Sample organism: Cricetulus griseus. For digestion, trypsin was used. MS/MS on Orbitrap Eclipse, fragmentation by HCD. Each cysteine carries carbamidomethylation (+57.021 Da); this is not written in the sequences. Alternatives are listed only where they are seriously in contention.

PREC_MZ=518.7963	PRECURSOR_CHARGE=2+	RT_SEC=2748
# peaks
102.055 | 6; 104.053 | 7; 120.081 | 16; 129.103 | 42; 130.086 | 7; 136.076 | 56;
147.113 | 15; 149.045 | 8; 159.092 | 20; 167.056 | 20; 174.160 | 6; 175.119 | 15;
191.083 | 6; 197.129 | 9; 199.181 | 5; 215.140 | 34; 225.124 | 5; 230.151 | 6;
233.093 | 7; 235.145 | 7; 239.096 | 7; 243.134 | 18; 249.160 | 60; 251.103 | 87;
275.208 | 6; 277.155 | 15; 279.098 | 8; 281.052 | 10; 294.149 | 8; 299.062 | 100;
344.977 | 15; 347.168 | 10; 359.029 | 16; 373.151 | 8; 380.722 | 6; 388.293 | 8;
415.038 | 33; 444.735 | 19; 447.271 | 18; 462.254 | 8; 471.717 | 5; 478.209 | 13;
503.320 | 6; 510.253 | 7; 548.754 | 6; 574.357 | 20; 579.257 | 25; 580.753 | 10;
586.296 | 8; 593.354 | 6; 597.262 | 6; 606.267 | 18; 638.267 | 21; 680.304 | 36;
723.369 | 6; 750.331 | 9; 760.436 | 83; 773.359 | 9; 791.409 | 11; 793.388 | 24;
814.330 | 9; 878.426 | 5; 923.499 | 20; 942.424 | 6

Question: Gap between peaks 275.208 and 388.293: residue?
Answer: The interval measures 113.085 and matches leucine or isoleucine (L/I), residue mass 113.084.

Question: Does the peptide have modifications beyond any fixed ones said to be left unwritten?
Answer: No, nothing to report.

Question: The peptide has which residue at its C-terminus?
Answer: K, lysine.

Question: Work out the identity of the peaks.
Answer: 147.113 is y(1); 275.208 is y(2); 388.293 is y(3); 503.320 is y(4); 574.357 is y(5); 760.436 is y(6); 380.722 is y(6)++; 923.499 is y(7); 462.254 is y(7)++; 277.155 is b(2); 129.103 is y(1)-H2O; 130.086 is y(1)-NH3; 249.160 is a(2); 373.151 is internal WAD; 136.076 is imm. Y; 159.092 is imm. W

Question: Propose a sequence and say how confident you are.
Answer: LYWADLKK
Match confidence: confident
Another precursor seems to contribute: ELLTTMGDR (2+), giving 175.119 is y(1); 243.134 is b(2); 347.168 is y(3); 478.209 is y(4); 579.257 is y(5); 680.304 is y(6); 793.388 is y(7)